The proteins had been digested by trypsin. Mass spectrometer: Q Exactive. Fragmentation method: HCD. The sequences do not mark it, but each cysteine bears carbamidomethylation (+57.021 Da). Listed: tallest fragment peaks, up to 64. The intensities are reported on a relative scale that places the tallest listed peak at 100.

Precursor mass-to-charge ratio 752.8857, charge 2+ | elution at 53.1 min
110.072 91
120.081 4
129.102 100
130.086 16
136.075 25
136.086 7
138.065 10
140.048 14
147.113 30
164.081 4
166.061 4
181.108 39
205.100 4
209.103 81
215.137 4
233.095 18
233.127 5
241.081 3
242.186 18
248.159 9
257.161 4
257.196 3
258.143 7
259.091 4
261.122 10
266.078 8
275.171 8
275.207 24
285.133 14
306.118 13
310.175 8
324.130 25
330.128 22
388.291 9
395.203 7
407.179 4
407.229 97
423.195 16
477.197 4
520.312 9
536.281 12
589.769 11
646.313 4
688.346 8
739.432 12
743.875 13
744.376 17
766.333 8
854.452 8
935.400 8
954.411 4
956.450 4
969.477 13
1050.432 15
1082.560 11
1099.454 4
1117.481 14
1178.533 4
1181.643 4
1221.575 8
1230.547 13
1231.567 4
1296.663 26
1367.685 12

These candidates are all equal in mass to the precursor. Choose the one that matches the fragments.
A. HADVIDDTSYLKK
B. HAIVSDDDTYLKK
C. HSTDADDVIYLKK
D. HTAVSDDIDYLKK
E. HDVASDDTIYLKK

A, HADVIDDTSYLKK. Matched ions (b and y): 18 for A, 9 for B, 7 for C, 7 for D and 9 for E.

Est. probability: 99%
Annotated peaks: y1-18 129.102, immonium H 110.072, b2 209.103, a2 181.108, y1 147.113, y11 1296.663, b3 324.130, immonium Y 136.075, y2 275.207, internal LK 242.186, precursor-17^2 744.376, b4 423.195, y1-17 130.086, b10 1117.481, b11 1230.547, precursor-18^2 743.875, y8 969.477, b3-18 306.118, y12 1367.685, b5 536.281, y6 739.432, y9 1082.560, y3 388.291, y7 854.452, b7 766.333, a4 395.203, b10-18 1099.454, y10 1181.643, b9 954.411, y2-18 257.196